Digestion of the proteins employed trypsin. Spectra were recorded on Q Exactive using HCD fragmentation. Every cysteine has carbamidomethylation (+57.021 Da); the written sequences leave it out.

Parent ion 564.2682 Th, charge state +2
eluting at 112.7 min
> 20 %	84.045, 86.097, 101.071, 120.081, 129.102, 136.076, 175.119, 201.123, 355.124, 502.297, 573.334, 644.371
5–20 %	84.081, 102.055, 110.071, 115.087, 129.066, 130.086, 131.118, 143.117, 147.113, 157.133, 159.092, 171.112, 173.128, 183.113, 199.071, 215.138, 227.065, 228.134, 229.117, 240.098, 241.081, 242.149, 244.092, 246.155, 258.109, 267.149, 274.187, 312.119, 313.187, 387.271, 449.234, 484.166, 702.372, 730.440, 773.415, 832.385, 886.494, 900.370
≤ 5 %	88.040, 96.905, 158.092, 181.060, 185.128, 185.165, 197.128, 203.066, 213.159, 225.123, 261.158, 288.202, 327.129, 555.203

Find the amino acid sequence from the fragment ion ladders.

The precursor ion at m/z 564.2682 carries charge 2+, so its neutral mass is 1126.522 Da.

y ladder as read from the C-terminus, with water plus a proton (19.018) as the base:
y1 175.119: +156.101 = R
y2 274.187: +99.068 = V
y3 387.271: +113.084 = L/I
y4 502.297: +115.026 = D
y5 573.334: +71.037 = A
y6 644.371: +71.037 = A
y7 773.415: +129.044 = E
Step from the final y ion to the whole peptide (MH+): 354.11 = a gap, not read here

Reading the b ions from the N-terminus, with a proton (1.007) as the start:
b(n) 227.065: +226.058 = a gap, not read here
b(n) 355.124: +128.059 = Q
b(n) 484.166: +129.042 = E
b(n) 555.203: +71.037 = A

What the steps support is [gap 226.058]QEAADLVR; they leave the rest open. L = Leu or Ile.

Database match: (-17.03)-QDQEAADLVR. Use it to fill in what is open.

(-17.03)-QD weighs 226.059, for the gap of 226.058.
Calculated mass 1126.525 Da; observed 1126.522 Da.

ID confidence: 0.99
Fragment annotation: a(1) at 84.045, immonium L/I at 86.097, immonium D at 88.040, immonium Q at 101.071, immonium E at 102.055, y(1)-NH3 at 158.092, y(1) at 175.119, int(LV-CO) at 185.165, a(2) at 199.071, int(DL-CO) at 201.123, int(LV) at 213.159, b(2) at 227.065, int(DL) at 229.117, int(QE-H2O) at 240.098, int(DQ) at 244.092, int(QE) at 258.109, y(2) at 274.187, a(3) at 327.129, b(3) at 355.124, y(3) at 387.271, b(4) at 484.166, y(4) at 502.297, b(5) at 555.203, y(5) at 573.334, y(6) at 644.371, y(7) at 773.415